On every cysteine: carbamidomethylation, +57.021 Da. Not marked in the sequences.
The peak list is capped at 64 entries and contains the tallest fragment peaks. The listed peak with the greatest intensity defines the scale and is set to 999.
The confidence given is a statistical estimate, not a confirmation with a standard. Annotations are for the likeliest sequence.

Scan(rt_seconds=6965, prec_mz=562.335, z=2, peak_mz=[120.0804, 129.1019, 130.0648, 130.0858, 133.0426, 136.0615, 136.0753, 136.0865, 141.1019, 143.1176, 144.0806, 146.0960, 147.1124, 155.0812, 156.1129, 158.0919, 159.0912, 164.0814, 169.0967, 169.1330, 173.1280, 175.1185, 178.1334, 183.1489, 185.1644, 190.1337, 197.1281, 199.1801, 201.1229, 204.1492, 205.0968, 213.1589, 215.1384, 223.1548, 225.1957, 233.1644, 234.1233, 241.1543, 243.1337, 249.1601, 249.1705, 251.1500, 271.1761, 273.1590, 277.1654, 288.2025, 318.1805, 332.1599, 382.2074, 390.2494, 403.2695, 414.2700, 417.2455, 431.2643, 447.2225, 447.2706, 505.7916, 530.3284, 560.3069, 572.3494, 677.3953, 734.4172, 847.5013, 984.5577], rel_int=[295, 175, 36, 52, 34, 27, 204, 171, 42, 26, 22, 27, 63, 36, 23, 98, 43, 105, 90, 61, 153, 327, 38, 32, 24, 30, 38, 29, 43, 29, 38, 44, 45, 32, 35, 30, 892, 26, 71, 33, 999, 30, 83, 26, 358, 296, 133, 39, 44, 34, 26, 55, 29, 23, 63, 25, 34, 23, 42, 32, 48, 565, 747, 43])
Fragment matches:
* 120.0804 = F immonium
* 158.0919 = y1-NH3
* 175.1185 = y1
* 205.0968 = internal GF
* 215.1384 = internal IE-CO
* 223.1548 = internal HL-CO
* 243.1337 = internal IE
* 249.1705 = a2
* 251.1500 = internal HL
* 271.1761 = y2-NH3
* 277.1654 = b2
* 288.2025 = y2
* 318.1805 = internal LGF
* 390.2494 = b3
* 417.2455 = y3
* 431.2643 = internal LGFI
* 447.2225 = internal GFIE
* 447.2706 = b4
* 530.3284 = y4
* 677.3953 = y5
* 734.4172 = y6
* 847.5013 = y7
* 984.5577 = y8
Best hit: [Delta:H(2)C(2)]-LHLGFIEIR [very likely]
Explained intensity: 59%
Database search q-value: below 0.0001
From protein: Putative RNA-binding protein Luc7-like 2 (LUC7L2, Q9Y383)
Taxon: Homo sapiens
Order taken from the database: none

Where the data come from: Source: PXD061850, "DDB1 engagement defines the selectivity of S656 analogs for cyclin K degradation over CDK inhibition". Sampled organism(s): Homo sapiens. Recorded for this sample: strain: OCI-AML5; material: cells. The proteins underwent trypsin digestion. How were the spectra acquired? On Q Exactive HF, using HCD.